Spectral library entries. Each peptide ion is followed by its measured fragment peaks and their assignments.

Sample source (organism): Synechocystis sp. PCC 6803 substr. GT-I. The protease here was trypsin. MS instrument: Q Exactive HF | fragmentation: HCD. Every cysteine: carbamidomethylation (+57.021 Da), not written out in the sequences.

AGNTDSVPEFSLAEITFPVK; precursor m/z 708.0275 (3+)
(147.113) 21 [y1]
(169.134) 13 [internal VP-CO]
(173.092) 7 [internal AE-CO]
(173.129) 10 [internal SL-CO]
(181.060) 7
(197.129) 18 [internal VP]
(199.108) 14 [internal PE-CO]
(201.087) 11 [internal AE]
(201.123) 9 [internal SL]
(209.493) 26
(215.139) 10 [internal IT]
(216.098) 38 [internal NT]
(217.098) 7
(227.103) 38 [internal PE]
(243.110) 10 [b3]
(246.182) 7 [y2]
(304.133) 7
(305.132) 14
(326.171) 9 [internal VPE]
(329.181) 7
(333.126) 21
(343.234) 89 [y3]
(344.157) 8 [b4]
(345.213) 7
(374.171) 18 [internal PEF]
(388.146) 7 [internal GNTD]
(443.192) 27
(446.211) 11
(459.184) 13 [b5]
(461.204) 13 [internal PEFS]
(472.289) 21 [y4-H2O]
(490.303) 52 [y4]
(544.237) 7
(556.277) 9
(575.253) 9
(591.350) 36 [y5]
(597.298) 8
(600.383) 12
(609.258) 10
(610.246) 27
(627.272) 26 [b7-H2O]
(628.258) 45 [b7-NH3]
(645.280) 25 [b7]
(684.378) 6
(704.434) 46 [y6]
(713.469) 14
(730.394) 7 [y13-H2O 2+]
(739.399) 8 [y13 2+]
(774.366) 15
(815.465) 8 [y7-H2O]
(833.478) 69 [y7]
(842.508) 17
(871.379) 18 [b9]
(904.515) 100 [y8]
(936.479) 20
(971.558) 17
(1017.600) 23 [y9]
(1018.446) 7 [b10]
(1084.635) 7
(1087.468) 22 [b11-H2O]
(1104.631) 24 [y10]
(1105.481) 11 [b11]
(1251.698) 12 [y11]
(1477.792) 8 [y13]
Reliability: 99%

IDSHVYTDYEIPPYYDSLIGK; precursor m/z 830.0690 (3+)
(186.124) 3 [y2-H2O]
(204.135) 14 [y2]
(211.331) 2
(226.119) 9
(233.129) 3 [internal PY-CO]
(261.123) 2 [internal PY]
(293.113) 3 [internal YE]
(317.218) 4 [y3]
(324.167) 2 [internal SHV]
(332.124) 2
(339.203) 2
(358.176) 2 [b6 2+]
(425.215) 3 [a4]
(453.210) 8 [b4]
(517.334) 4 [y5]
(521.242) 2 [internal PPYY]
(524.284) 4 [a5]
(528.275) 13 [y9 2+]
(533.746) 2
(539.213) 2 [internal PYYD]
(552.278) 18 [b5]
(576.801) 100 [y10 2+]
(612.266) 3 [b10 2+]
(619.844) 2
(627.857) 3
(628.356) 8
(632.361) 3 [y6]
(636.267) 7 [internal PPYYD]
(715.341) 10 [b6]
(723.294) 2 [internal PPYYDS]
(739.330) 3 [internal PYYDSL]
(795.424) 7 [y7]
(798.379) 2 [b7-H2O]
(808.386) 3
(816.387) 5 [b7]
(817.442) 2
(818.368) 2
(818.450) 2
(836.383) 11
(916.512) 3
(917.512) 5
(921.473) 3
(931.416) 18 [b8]
(949.468) 13
(958.490) 6 [y8]
(995.410) 4
(1006.488) 2
(1024.499) 3
(1029.592) 2
(1030.600) 5
(1055.541) 23 [y9]
(1066.484) 3 [a9]
(1094.480) 13 [b9]
(1109.507) 2
(1110.426) 2
(1134.578) 3 [y10-H2O]
(1152.594) 56 [y10]
(1195.528) 4 [a10]
(1205.510) 3 [b10-H2O]
(1223.522) 53 [b10]
(1255.709) 4
(1308.613) 3 [a11]
(1318.599) 2 [b11-H2O]
(1336.607) 18 [b11]
Reliability: 99%

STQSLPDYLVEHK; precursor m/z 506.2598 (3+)
(110.072) 12 [immonium H]
(116.071) 63
(129.102) 9 [y1-H2O]
(130.086) 6 [y1-NH3]
(136.076) 58 [immonium Y]
(143.082) 49
(147.113) 13 [y1]
(161.092) 58 [a2]
(171.077) 29 [b2-H2O]
(171.113) 8
(173.129) 40 [internal SL-CO]
(183.149) 6
(185.092) 8 [internal PD-CO]
(188.103) 9 [internal QS-CO]
(189.087) 39 [b2]
(198.087) 13 [internal QS-H2O]
(201.124) 14 [internal SL]
(213.087) 33 [internal PD]
(216.098) 20 [internal QS]
(230.113) 7 [internal TQ]
(231.098) 5
(249.099) 5 [internal EH-H2O]
(249.160) 5
(266.162) 16 [y2-H2O]
(267.109) 8 [internal EH]
(284.172) 36 [y2]
(293.161) 5
(299.135) 13 [b3-H2O]
(302.135) 10
(311.171) 17 [internal QSL-H2O]
(313.187) 7 [y5 2+]
(329.182) 13 [internal QSL]
(366.177) 10 [internal VEH]
(376.150) 14 [internal PDY]
(386.167) 8 [b4-H2O]
(394.719) 7 [y6 2+]
(395.202) 14 [y3-H2O]
(413.214) 22 [y3]
(447.231) 7
(481.241) 10
(489.235) 9 [internal LPDY]
(491.753) 10 [y8-H2O 2+]
(499.251) 12 [b5-H2O]
(500.759) 100 [y8 2+]
(512.283) 57 [y4]
(523.251) 6
(544.247) 7
(557.301) 8 [y9 2+]
(562.259) 7
(595.309) 7
(613.320) 9
(615.284) 8
(625.367) 33 [y5]
(655.840) 15 [y11-H2O 2+]
(656.337) 17 [y11-NH3 2+]
(717.346) 8 [internal PDYLVE]
(785.354) 21
(788.431) 31 [y6]
(854.404) 7
(872.413) 5
(903.458) 20 [y7]
(982.499) 7 [y8-H2O]
(1000.510) 82 [y8]
(1113.594) 7 [y9]
Reliability: 99%

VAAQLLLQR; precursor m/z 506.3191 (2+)
(70.066) 15
(72.082) 100 [immonium V]
(74.061) 5
(84.045) 11 [immonium Q-NH3]
(84.081) 3
(86.097) 47 [immonium L/I]
(89.072) 7
(101.071) 16 [immonium Q]
(102.055) 5
(104.053) 4
(115.087) 6 [internal AA-CO]
(120.081) 12
(129.102) 6
(136.076) 87
(143.082) 6 [internal AA]
(143.118) 46 [a2]
(147.113) 8
(157.134) 3
(171.113) 68 [b2]
(173.129) 4
(175.119) 19 [y1]
(183.077) 7
(185.165) 5
(187.144) 4
(197.129) 5
(200.103) 25 [internal AQ]
(201.124) 6
(211.400) 4
(226.082) 5
(226.119) 7
(235.144) 65
(242.150) 16 [b3]
(244.093) 17
(259.177) 6
(260.197) 4
(262.140) 6
(263.139) 11
(271.140) 10 [internal AAQ]
(303.178) 17 [y2]
(313.187) 7 [internal AQL]
(317.150) 15
(361.150) 4
(361.245) 4
(370.208) 6 [b4]
(376.742) 9
(384.224) 7 [internal AAQL]
(407.155) 5
(416.262) 28 [y3]
(470.224) 4
(476.271) 4
(488.236) 4
(519.278) 8
(529.346) 43 [y4]
(547.310) 5
(618.346) 8
(642.430) 60 [y5]
(696.349) 9
(731.429) 6
(747.425) 25
(753.463) 8 [y6-NH3]
(770.488) 24 [y6]
(824.500) 3 [y7-NH3]
(841.526) 40 [y7]
(912.563) 14 [y8]
Reliability: 99%

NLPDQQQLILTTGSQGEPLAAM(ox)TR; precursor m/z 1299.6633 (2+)
(200.140) 8 [a2]
(211.322) 5
(228.134) 6 [b2]
(276.167) 8 [y2]
(341.146) 21 [internal PDQ]
(358.172) 7
(423.202) 10 [y3]
(469.204) 23 [internal PDQQ]
(486.230) 6
(494.239) 19 [y4]
(565.276) 18 [y5]
(580.236) 5
(597.263) 24 [internal PDQQQ]
(682.355) 6
(688.366) 5
(689.368) 6
(692.333) 5
(693.323) 10
(696.332) 10 [b6]
(710.347) 29 [internal PDQQQL]
(711.415) 16 [y7-CH4SO]
(775.414) 62 [y7]
(795.440) 5
(806.404) 9
(807.352) 7
(823.430) 33
(824.391) 10 [b7]
(897.480) 7 [y9-CH4SO]
(903.420) 5
(904.449) 6 [y8]
(920.445) 17 [b8-NH3]
(936.515) 21
(937.469) 21 [b8]
(961.477) 23 [y9]
(1016.505) 5
(1033.533) 17 [b9-NH3]
(1037.572) 5
(1050.558) 33 [b9]
(1089.537) 11 [y10]
(1092.569) 16
(1146.613) 9 [b10-NH3]
(1163.641) 15 [b10]
(1169.589) 16 [y12-CH4SO]
(1176.566) 14 [y11]
(1186.102) 20 [y22 2+]
(1231.706) 7
(1232.707) 7
(1233.588) 43 [y12]
(1235.627) 14
(1270.640) 15 [y13-CH4SO]
(1334.638) 44 [y13]
(1371.689) 29 [y14-CH4SO]
(1435.685) 85 [y14]
(1484.770) 35 [y15-CH4SO]
(1530.757) 5 [y15-H2O]
(1548.769) 100 [y15]
(1596.785) 5
(1597.851) 16 [y16-CH4SO]
(1661.854) 43 [y16]
(1710.939) 8 [y17-CH4SO]
(1774.938) 23 [y17]
(1838.996) 6 [y18-CH4SO]
(1902.993) 17 [y18]
(2031.064) 7 [y19]
Reliability: 99%